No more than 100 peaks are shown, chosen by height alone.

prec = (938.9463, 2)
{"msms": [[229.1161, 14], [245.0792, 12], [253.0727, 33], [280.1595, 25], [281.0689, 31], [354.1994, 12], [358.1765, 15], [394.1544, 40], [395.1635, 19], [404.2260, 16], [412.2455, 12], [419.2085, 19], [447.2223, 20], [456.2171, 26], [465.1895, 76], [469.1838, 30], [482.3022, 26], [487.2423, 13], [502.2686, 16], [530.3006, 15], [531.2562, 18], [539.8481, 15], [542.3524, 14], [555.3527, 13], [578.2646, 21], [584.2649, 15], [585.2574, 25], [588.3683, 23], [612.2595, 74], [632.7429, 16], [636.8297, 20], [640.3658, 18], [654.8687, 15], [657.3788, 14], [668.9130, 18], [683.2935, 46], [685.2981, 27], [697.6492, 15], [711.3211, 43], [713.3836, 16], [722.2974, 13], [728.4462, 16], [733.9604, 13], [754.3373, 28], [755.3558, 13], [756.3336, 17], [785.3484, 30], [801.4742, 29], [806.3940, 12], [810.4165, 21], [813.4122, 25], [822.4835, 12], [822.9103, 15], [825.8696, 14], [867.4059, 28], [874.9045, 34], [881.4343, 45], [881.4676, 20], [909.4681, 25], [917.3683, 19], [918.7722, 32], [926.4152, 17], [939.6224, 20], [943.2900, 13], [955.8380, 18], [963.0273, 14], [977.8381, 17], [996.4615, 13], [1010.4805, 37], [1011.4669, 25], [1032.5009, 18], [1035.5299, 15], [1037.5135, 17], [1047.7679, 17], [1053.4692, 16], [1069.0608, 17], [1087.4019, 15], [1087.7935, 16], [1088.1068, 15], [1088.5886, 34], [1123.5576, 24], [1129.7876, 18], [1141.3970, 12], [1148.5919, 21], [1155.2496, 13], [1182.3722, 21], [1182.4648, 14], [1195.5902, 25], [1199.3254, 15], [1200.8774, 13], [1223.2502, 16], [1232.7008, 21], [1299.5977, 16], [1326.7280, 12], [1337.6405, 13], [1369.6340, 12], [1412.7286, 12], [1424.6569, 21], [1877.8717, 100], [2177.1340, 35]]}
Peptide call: C[Pyro-carbamidomethyl]HIAFAALEAVC[Carbamidomethyl]FQTR
P(correct): 0.75
Runners-up: none in contention
Measured neutral mass: 1875.878 Da
Assignments:
- a2, 253.07
- b2, 281.07
- b3, 394.15
- y3, 404.23
- b4, 465.19
- a5, 584.26
- b5, 612.26
- b6, 683.29
- y5, 711.32
- b7, 754.34
- b8, 867.41
- y7, 881.43
- b9, 996.46
- y8, 1010.48
- y9, 1123.56

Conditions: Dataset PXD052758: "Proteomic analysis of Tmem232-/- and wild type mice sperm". In terms of species, the sample is from Mus musculus. Recorded for this sample: material: sperm from caudal epididymis; time: 8 weeks old; multiplexed genotypes: Tmem232 knockout and wild type. Protease: trypsin. Spectrometer: timsTOF Pro. These are deconvoluted peaks, so an ion of higher charge, the precursor included, can appear at its 1+ m/z.